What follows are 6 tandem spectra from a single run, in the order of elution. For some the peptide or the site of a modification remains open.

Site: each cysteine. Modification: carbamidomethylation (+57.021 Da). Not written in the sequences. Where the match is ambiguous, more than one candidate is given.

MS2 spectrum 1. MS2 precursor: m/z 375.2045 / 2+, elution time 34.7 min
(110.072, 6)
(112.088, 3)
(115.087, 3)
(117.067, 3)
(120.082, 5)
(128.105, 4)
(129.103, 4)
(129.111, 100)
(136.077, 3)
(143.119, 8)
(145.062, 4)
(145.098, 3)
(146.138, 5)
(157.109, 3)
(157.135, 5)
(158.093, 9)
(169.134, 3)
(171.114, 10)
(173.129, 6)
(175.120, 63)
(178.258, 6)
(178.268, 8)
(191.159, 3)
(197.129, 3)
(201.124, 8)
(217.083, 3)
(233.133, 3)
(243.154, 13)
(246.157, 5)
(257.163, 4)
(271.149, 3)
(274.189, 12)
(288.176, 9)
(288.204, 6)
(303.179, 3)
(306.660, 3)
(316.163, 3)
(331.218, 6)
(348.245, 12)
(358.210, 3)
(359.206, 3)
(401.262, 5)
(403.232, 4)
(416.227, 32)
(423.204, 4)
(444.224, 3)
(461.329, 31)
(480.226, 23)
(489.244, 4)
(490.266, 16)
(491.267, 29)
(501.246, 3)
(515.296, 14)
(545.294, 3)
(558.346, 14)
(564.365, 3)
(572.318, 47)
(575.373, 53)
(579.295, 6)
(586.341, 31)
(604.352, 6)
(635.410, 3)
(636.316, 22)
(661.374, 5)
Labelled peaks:
175.12  y1 +R
423.20  y3 +TM(+15.99)
480.23  y4 +G
579.30  y5 +V
636.32  y6 +G
171.11  b2 +LG
157.11  y1-H2O
158.09  y1-NH3
359.21  y3-CH4SO
416.23  y4-CH4SO
515.30  y5-CH4SO
572.32  y6-CH4SO
143.12  a2
112.09  R-NH3 immonium
Assignment: LGVGTM(+15.99)R
Assignment confidence: high, 85%

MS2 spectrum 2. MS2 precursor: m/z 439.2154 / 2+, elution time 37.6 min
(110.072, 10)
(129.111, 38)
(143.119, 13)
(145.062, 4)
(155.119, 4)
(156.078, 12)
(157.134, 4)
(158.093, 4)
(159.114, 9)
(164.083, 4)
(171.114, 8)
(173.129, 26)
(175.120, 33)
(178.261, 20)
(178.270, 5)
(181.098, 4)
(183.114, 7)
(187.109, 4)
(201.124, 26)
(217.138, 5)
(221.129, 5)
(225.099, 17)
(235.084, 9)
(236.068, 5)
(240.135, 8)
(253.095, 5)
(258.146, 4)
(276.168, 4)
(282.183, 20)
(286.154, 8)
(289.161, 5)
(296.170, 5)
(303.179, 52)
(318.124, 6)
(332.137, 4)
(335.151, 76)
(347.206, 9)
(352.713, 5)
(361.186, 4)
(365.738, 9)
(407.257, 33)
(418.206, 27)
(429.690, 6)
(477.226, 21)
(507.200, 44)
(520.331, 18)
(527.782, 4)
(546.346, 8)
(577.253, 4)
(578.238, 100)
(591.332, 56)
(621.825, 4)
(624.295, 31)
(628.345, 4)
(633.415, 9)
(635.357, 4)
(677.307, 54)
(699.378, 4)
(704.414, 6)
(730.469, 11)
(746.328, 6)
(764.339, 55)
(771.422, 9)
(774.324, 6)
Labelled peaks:
175.12  y1 +R
303.18  y2 +Q
677.31  y6
764.34  y7 +S
201.12  b2 +LS
258.15  b3 +G
158.09  y1-NH3
286.15  y2-NH3
746.33  y7-H2O
183.11  b2-H2O
240.14  b3-H2O
173.13  a2
Assignment: LSGGEMQR
Assignment confidence: moderate, 75%

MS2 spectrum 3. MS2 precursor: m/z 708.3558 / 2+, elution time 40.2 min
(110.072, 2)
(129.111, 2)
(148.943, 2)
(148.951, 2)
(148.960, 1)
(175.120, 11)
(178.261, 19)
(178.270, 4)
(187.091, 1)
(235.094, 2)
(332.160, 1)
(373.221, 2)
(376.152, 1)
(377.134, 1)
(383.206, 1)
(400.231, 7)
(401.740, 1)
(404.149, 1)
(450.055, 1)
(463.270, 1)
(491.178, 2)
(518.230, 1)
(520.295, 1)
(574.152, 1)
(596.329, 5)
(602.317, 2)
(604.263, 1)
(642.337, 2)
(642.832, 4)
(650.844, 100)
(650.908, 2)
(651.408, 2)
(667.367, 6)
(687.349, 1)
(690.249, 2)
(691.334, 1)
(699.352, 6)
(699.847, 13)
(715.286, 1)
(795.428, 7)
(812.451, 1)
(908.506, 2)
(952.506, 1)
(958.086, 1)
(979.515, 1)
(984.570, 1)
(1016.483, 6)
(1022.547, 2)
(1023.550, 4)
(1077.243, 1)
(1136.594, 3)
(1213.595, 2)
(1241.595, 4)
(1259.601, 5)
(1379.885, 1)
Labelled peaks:
175.12  y1 +R
400.23  y3 +PQ
812.45  y7
463.27  y8²⁺ +L
520.30  y9²⁺ +N
642.83  y11²⁺ +MN
377.13  b3 +MMN
491.18  b4 +N
604.26  b5 +L
1016.48  b9
1241.60  b11 +PQ
383.21  y3-NH3
596.33  y5-NH3
667.37  y6-NH3
795.43  y7-NH3
908.51  y8-NH3
1022.55  y9-NH3
1136.59  y10-NH3
715.29  b6-NH3
235.09  a2
1213.60  a11
699.35  parent-H2O²⁺
699.85  parent-NH3²⁺
Assignment: MMNNLQAGRPQR
Assignment confidence: high, 95%

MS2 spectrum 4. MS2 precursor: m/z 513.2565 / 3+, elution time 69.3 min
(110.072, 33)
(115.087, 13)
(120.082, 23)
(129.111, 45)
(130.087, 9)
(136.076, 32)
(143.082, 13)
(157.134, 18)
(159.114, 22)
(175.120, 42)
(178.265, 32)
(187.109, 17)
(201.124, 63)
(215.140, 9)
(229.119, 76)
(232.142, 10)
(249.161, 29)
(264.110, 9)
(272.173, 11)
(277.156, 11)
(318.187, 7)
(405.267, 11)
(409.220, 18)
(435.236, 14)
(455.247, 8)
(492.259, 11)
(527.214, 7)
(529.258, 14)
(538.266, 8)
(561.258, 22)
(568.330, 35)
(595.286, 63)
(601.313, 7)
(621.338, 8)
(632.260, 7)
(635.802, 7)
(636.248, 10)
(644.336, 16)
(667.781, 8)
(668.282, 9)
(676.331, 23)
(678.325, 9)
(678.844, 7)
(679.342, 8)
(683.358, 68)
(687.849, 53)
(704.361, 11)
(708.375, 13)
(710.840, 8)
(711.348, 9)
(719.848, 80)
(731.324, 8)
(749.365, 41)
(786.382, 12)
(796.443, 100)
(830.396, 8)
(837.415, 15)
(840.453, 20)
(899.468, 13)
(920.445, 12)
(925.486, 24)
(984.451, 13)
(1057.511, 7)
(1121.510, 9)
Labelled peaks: -
Assignment: unidentified

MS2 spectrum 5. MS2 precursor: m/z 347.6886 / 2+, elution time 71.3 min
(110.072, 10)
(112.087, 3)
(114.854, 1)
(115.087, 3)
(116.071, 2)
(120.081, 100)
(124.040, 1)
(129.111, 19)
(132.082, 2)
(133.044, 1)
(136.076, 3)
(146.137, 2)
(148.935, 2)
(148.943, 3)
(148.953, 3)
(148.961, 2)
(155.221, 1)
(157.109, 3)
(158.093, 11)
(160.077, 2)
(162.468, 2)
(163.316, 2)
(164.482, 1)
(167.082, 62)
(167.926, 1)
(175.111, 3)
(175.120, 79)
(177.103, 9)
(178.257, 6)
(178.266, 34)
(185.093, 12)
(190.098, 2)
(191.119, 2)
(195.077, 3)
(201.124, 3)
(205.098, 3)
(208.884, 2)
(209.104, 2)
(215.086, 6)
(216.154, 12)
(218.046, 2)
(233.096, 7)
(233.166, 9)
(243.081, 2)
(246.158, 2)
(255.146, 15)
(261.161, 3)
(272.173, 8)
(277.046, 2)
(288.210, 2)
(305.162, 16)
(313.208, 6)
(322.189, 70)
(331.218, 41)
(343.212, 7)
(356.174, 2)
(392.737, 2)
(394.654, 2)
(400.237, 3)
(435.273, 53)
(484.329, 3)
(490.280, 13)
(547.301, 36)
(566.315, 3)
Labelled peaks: -
Assignment: no reliable match

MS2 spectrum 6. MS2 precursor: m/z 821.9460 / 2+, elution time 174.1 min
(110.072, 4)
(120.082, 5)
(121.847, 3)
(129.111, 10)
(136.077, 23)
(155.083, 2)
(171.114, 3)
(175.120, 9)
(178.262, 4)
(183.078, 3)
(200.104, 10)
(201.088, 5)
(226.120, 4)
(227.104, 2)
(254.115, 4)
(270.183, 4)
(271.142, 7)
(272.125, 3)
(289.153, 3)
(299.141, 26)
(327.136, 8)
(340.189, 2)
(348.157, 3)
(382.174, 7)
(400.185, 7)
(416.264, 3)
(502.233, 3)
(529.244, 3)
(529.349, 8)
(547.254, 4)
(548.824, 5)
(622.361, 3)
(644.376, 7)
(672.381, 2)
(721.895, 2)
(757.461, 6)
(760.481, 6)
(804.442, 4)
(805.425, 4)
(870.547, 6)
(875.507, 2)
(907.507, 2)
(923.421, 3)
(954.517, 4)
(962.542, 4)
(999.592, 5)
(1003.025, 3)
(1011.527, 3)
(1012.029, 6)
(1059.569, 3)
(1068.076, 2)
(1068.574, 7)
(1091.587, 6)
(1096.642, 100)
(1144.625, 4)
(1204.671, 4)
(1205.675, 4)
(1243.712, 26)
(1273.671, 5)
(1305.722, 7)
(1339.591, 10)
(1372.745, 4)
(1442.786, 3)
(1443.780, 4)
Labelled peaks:
175.12  y1 +R
416.26  y3 +LQ
529.35  y4 +I
644.38  y5 +D
757.46  y6 +I
870.55  y7 +L
999.59  y8 +E
1096.64  y9 +P
548.82  y9²⁺
1243.71  y10 +F
622.36  y10²⁺
201.09  b2 +EA
272.13  b3 +A
400.19  b4 +Q
547.25  b5 +F
183.08  b2-H2O
254.12  b3-H2O
382.17  b4-H2O
529.24  b5-H2O
200.10  int AQ
227.10  int PE
271.14  int AAQ
340.19  int PEL
502.23  int QFPE
120.08  F immonium
Assignment: EAAQFPELIDILQR
Assignment confidence: very high, 98%

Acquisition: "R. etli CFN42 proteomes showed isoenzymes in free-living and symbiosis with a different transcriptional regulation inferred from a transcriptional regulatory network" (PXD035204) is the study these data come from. The sample was sourced from Rhizobium etli CFN 42. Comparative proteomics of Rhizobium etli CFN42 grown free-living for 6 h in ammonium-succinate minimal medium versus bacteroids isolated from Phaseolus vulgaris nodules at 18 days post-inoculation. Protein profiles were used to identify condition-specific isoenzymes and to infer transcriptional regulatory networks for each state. Recorded for this sample: strain: CFN42; material: bacteroids from root nodules; setting: symbiosis with Phaseolus vulgaris; time: 18 days post-inoculation. The digesting enzyme was trypsin. Instrument: LTQ, HCD.